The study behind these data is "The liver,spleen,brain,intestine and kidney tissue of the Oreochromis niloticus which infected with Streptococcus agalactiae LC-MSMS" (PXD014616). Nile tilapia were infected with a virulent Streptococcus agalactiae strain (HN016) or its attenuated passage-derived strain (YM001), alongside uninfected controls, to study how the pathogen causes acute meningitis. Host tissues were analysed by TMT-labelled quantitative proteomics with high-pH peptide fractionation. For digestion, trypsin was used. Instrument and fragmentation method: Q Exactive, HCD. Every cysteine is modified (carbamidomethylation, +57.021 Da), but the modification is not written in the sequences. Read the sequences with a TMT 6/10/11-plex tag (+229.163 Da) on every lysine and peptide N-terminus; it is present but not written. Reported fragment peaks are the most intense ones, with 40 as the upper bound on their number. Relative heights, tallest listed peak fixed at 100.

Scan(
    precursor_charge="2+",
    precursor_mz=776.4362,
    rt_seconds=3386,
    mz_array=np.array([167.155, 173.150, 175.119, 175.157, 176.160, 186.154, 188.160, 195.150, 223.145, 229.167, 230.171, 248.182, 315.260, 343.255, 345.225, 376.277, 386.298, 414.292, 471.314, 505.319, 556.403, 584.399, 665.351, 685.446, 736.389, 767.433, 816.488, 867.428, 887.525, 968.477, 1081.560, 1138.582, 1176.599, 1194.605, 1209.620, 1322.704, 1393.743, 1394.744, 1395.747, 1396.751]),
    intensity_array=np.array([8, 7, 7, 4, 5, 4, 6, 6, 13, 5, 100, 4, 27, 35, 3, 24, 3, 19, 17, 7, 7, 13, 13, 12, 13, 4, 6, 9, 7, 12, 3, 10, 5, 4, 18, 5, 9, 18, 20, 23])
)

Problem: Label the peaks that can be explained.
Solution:
- y(1) +K, 376.277
- y(2) +E, 505.319
- y(3) +C, 665.351
- y(4) +A, 736.389
- y(5) +M, 867.428
- y(6) +T, 968.477
- y(7) +L, 1081.560
- y(8) +G, 1138.582
- y(9) +A, 1209.620
- b(1) +I, 343.255
- b(2) +A, 414.292
- b(3) +G, 471.314
- b(4) +L, 584.399
- b(5) +T, 685.446
- b(6) +M, 816.488
- b(7) +A, 887.525
- b(9) +CE, 1176.599
- a(1), 315.260
- a(2), 386.298
- a(4), 556.403
- precursor-H2O++, 767.433
- intact tag, 230.171

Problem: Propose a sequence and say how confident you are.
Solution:
1. IAGLTMACEK, probability 0.99

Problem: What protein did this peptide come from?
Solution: Protein S100 (s100a10b, I3JGI1), residues 78 to 87.